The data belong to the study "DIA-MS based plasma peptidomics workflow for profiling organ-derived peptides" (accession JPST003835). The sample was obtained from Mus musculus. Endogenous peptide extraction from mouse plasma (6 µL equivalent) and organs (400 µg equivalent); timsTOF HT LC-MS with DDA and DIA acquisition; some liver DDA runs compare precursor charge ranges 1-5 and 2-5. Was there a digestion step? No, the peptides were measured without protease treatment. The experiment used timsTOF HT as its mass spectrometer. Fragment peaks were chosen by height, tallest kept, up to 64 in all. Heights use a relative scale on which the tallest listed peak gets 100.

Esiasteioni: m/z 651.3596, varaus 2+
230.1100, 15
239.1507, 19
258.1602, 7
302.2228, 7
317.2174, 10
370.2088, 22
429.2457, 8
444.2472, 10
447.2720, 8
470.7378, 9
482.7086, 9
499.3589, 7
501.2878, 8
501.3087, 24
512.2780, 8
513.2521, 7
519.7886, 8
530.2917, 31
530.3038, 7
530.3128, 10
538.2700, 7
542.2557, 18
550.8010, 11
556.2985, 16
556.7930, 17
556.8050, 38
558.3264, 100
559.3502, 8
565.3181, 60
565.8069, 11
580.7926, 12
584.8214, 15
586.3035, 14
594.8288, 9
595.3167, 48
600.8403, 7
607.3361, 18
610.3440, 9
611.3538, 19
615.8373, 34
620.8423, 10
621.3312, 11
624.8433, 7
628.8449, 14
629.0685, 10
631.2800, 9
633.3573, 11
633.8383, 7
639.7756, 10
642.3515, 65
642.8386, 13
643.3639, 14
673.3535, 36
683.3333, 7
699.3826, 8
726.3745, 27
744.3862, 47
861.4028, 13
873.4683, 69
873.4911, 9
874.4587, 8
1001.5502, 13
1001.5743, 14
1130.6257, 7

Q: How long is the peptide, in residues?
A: The peptide is 13 residues long.

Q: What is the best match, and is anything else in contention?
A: ATQKTVDGPSGKL (almost certain, 99%)

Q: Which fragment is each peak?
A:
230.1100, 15 n/a
239.1507, 19 n/a
258.1602, 7 n/a
302.2228, 7 n/a
317.2174, 10 y3
370.2088, 22 internal-PSGK
429.2457, 8 b4
444.2472, 10 internal-KTVD
447.2720, 8 n/a
470.7378, 9 n/a
482.7086, 9 n/a
499.3589, 7 n/a
501.2878, 8 y10²⁺
501.3087, 24 y5
512.2780, 8 b5-H2O
513.2521, 7 b11-NH3²⁺
519.7886, 8 n/a
530.2917, 31 b5
530.3038, 7 n/a
530.3128, 10 n/a
538.2700, 7 n/a
542.2557, 18 n/a
550.8010, 11 n/a
556.2985, 16 y11-H2O²⁺
556.7930, 17 n/a
556.8050, 38 y11-NH3²⁺
558.3264, 100 y6
559.3502, 8 n/a
565.3181, 60 y11²⁺
565.8069, 11 n/a
580.7926, 12 n/a
584.8214, 15 n/a
586.3035, 14 n/a
594.8288, 9 n/a
595.3167, 48 n/a
600.8403, 7 n/a
607.3361, 18 y12-NH3²⁺
610.3440, 9 n/a
611.3538, 19 b6-H2O
615.8373, 34 y12²⁺
620.8423, 10 n/a
621.3312, 11 n/a
624.8433, 7 n/a
628.8449, 14 n/a
629.0685, 10 n/a
631.2800, 9 n/a
633.3573, 11 n/a
633.8383, 7 n/a
639.7756, 10 n/a
642.3515, 65 precursor-H2O²⁺
642.8386, 13 precursor-NH3²⁺
643.3639, 14 n/a
673.3535, 36 y7
683.3333, 7 n/a
699.3826, 8 n/a
726.3745, 27 b7-H2O
744.3862, 47 b7
861.4028, 13 n/a
873.4683, 69 y9
873.4911, 9 n/a
874.4587, 8 n/a
1001.5502, 13 n/a
1001.5743, 14 y10
1130.6257, 7 n/a

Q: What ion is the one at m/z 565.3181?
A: The m/z 565.3181 peak is y11²⁺, meaning the last 11 residues (QKTVDGPSGKL), charge 2+.

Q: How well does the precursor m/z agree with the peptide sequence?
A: Calculation gives m/z 651.3566, hence an error of +4.6 ppm.